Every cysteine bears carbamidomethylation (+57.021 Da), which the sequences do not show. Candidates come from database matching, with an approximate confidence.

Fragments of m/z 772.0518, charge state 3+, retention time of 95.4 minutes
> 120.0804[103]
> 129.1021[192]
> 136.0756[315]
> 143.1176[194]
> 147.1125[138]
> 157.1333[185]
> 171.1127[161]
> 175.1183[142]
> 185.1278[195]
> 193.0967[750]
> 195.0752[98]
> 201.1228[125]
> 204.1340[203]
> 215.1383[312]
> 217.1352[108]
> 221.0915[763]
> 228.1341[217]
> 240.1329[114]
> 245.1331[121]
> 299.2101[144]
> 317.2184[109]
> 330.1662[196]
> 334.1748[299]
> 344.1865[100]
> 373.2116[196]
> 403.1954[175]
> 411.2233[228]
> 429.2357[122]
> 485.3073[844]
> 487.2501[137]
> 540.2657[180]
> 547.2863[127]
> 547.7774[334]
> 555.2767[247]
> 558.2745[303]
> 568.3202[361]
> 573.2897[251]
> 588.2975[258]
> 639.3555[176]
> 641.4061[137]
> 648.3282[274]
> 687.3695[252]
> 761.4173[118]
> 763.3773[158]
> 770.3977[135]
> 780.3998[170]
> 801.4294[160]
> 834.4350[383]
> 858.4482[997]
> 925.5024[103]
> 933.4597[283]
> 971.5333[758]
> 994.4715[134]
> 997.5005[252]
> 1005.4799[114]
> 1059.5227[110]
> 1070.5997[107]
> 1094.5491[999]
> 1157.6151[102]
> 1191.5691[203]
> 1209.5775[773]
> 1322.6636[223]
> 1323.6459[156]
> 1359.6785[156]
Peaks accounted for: {"y1": 175.1183, "y5": 547.2863, "y6": 648.3282, "y7": 761.4173, "y9": 1005.4799, "y18++": 994.4715, "b2": 171.1127, "b3": 228.1341, "b12-NH3++": 573.2897, "a2": 143.1176}
Putative peptide: GLGVAEVSHQAIM(ox)DELTSVADR
ID confidence: 90%
PTMs: oxidation on M13
Elemental formula: C96H160N28O36S
Monoisotopic mass: 2313.1271 Da
Mass error: +2.8 ppm
Explained intensity: 11%
Bond coverage: 8 of 21
Measured neutral mass: 2313.134 Da
Looks chimeric with: ALSDSVIGCGVPALGK (2+), giving y1 147.1125, b2 185.1278, y2 204.1340, y3 317.2184, y5 485.3073, y8 801.4294, y9 858.4482, y10 971.5333, y11 1070.5997

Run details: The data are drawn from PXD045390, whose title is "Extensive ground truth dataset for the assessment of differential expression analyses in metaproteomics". For digestion, trypsin was used. Acquisition: HCD on Orbitrap Exploris 480.